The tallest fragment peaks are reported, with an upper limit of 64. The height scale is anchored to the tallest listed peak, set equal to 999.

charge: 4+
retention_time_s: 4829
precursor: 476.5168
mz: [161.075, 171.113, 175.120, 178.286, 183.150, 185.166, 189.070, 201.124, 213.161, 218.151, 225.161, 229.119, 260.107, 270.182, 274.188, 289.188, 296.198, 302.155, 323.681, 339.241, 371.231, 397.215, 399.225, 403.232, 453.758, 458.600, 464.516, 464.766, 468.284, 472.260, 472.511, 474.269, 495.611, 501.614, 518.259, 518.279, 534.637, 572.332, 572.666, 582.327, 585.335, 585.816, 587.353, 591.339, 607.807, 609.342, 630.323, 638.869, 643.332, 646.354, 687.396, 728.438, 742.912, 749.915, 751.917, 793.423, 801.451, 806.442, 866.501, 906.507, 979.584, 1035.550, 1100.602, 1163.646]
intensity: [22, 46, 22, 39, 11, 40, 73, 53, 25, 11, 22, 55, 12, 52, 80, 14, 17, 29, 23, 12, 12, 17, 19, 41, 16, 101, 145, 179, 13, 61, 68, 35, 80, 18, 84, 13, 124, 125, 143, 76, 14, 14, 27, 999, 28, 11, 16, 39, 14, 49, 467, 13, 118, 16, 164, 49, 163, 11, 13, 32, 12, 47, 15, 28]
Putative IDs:
1. MGLVEPLKELFKDEVR, near certain, 99%
Modified residues: none; Formula: C86H143N21O25S; Error: +5.0 ppm; Matched intensity: 83%; Backbone bonds with an ion: 15 of 15; From protein: GMP synthase [glutamine-hydrolyzing] (guaA, P64295); Location: 370-385; Organism: Escherichia coli; Stretches of unproven order: none
Peak annotations:
ion	m/z
y15^3	591.339
y11^2	687.396
y12^2	751.917
y13^2	801.451
y14^3+i	572.666
y14^3	572.332
y13^3	534.637
y12-H2O^2	742.912
y11^3	458.600
y4	518.259
y2	274.188
y9^2	582.327
b2	189.070
precursor-NH3^4+i	472.511
precursor-NH3^4	472.260
internal-VE	229.119
internal-VE-CO	201.124
internal-GLV	270.182
y6	793.423
y5	646.354
y8	1035.550
internal-GL	171.113
y3	403.232
internal-LV-CO	185.166
y10^2	638.869
y7	906.507
b3	302.155
y9	1163.646
internal-LV	213.161
y5^2	323.681
a2	161.075
y1	175.120
internal-GLVE	399.225
y12^3	501.614
y6^2	397.215
y7^2	453.758
internal-PLKELF	728.438
internal-EPLK	468.284
y8^2	518.279
internal-PLK	339.241
internal-LKE	371.231

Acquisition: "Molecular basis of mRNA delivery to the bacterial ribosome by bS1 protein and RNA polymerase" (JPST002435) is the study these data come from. The sample material stems from Escherichia coli. The study examines how the 30S ribosomal subunit is recruited to mRNAs by ribosomal protein bS1 and RNA polymerase, combining cryo-EM, single-molecule fluorescence and whole-cell cross-linking mass spectrometry. These runs are peptide size-exclusion fractions of one cross-linked E. coli sample enriched by RNA polymerase (RpoB) pull-down, each injected once or twice. Sample details: fraction: peptide SEC fraction 10. Protein cleavage by trypsin. Data were collected with HCD fragmentation on Orbitrap Fusion Lumos.